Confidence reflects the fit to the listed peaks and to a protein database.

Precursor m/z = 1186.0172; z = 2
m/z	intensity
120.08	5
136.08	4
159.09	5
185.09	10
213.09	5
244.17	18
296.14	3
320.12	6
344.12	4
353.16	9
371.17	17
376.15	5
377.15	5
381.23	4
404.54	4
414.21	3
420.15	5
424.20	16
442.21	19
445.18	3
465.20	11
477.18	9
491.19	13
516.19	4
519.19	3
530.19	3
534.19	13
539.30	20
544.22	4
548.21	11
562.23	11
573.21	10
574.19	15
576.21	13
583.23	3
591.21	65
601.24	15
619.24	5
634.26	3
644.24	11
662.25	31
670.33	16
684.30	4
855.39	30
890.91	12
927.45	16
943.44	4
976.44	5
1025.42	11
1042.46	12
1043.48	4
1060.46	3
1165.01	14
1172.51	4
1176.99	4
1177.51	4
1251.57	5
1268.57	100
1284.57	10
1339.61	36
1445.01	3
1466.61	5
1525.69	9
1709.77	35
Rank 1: (carb)-GFGDGGGAPSWAPEDAWMGTHPK
Match probability: 99%
Mods: carbamylation on the N-terminus
Formula: C105H143N29O33S
Calculated mass: 2370.0124 Da
Organism: Homo sapiens
Measured neutral mass: 2370.020 Da
Order not fixed by the main ion series: G1-D4, P9-S10, P13-D15, A16-W17, G19-T20, P22-K23
Fragment ions: y2 = 244.17; y3 = 381.23; y5 = 539.30; y6 = 670.33; y8 = 927.45; y11 = 1268.57; y12 = 1339.61; y13 = 1525.69; y15 = 1709.77; y15++ = 855.39; y16++ = 890.91; y19++ = 976.44; b4 = 420.15; b5 = 477.18; b6 = 534.19; b7 = 591.21; b8 = 662.25; b6-H2O = 516.19; b7-H2O = 573.21; b8-H2O = 644.24; a8 = 634.26; parent-H2O++ = 1176.99; parent-NH3++ = 1177.51; int. PS = 185.09; int. GTH = 296.14; int. FGD = 320.12; int. PSW-H2O = 353.16; int. PSW = 371.17; int. FGDG = 377.15; int. APSW = 442.21; immonium F = 120.08; immonium W = 159.09

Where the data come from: The sample was taken from Homo sapiens. Protease used: trypsin. The method of fragmentation was HCD.